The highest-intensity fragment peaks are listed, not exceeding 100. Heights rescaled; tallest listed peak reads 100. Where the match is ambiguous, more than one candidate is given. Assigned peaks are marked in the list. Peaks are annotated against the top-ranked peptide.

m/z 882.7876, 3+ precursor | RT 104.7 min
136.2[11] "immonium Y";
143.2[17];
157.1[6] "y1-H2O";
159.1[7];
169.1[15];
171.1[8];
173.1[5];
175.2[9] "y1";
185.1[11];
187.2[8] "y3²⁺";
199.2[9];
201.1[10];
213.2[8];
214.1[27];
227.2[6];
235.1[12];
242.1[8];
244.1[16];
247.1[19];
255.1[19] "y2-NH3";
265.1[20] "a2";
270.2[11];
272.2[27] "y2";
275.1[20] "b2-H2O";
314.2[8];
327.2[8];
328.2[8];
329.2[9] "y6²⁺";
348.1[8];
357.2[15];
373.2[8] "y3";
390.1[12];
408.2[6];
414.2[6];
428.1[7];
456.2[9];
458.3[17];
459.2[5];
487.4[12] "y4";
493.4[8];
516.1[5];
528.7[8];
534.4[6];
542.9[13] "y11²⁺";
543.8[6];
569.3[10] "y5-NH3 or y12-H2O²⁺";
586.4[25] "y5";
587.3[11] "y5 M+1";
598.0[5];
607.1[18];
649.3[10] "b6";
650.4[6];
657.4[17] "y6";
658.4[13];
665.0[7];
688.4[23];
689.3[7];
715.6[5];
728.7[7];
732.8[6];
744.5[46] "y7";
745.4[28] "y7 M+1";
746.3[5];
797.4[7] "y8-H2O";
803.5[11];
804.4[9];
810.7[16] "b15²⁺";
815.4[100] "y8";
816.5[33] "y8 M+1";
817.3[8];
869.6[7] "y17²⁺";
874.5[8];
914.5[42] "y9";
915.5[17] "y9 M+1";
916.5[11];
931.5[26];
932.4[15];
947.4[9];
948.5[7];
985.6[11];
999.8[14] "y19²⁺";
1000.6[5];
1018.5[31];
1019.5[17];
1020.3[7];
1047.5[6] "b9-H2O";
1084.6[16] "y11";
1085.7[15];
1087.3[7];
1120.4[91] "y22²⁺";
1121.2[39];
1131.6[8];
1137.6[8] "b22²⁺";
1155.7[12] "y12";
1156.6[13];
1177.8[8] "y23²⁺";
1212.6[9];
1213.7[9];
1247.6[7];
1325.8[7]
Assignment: EYDPGSFLRPETVAGLVASAVNTPR
Probability correct: 0.99
Modifications: none
Formula: C117H184N32O38
Error: -1.5 ppm
Explained intensity: 49%
Taxon: Mycolicibacterium smegmatis
Measured neutral mass: 2645.341 Da
Residues whose order the peaks leave open: E1-Y2, P4-S6, F7-L8, R9-V13

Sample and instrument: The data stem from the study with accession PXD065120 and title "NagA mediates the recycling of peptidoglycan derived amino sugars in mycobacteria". The sample material stems from Mycolicibacterium smegmatis. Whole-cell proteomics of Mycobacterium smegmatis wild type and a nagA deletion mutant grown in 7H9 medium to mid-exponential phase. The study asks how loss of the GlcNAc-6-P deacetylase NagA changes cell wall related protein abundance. Experimental condition: material: whole cells; medium: Middlebrook 7H9; time: mid-exponential phase (OD600 0.8); genotype: nagA deletion mutant. Digested with trypsin. The instrument used was Orbitrap Fusion. Expect fragment mass errors of up to 0.5 m/z.